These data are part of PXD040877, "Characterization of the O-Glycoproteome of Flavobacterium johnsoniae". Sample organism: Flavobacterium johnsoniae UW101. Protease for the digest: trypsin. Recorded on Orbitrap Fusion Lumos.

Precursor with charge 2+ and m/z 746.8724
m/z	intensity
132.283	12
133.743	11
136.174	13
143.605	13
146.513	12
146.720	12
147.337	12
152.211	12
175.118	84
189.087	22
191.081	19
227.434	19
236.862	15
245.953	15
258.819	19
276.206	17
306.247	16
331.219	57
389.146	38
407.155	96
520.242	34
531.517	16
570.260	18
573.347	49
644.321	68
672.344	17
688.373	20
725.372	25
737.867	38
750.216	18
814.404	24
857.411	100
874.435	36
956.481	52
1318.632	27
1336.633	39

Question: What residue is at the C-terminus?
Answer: Residue: arginine (R).

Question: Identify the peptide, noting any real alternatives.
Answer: STW[Dioxidation]LVGEDIERR (0.90)

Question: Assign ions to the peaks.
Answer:
y1: 175.118
b2: 189.087
y2: 331.219
b3-H2O: 389.146
b3: 407.155
b4: 520.242
y4: 573.347
y10-NH3^2: 644.321
y5: 688.373
precursor-H2O^2: 737.867
y7-NH3: 857.411
y7: 874.435
y8-NH3: 956.481
b11: 1318.632

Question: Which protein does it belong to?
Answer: Peptidase family M4, thermolysin (Fjoh_0886, A5FLJ5), residues 445 to 456.

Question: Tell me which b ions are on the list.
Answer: b2, b3, b4 and b11.

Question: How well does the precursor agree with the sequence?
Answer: The theoretical value, m/z 746.8732, yields a relative error of -1.0 ppm.

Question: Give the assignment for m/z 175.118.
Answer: The signal at m/z 175.118 is annotated y1: the last residue (R), charge 1+.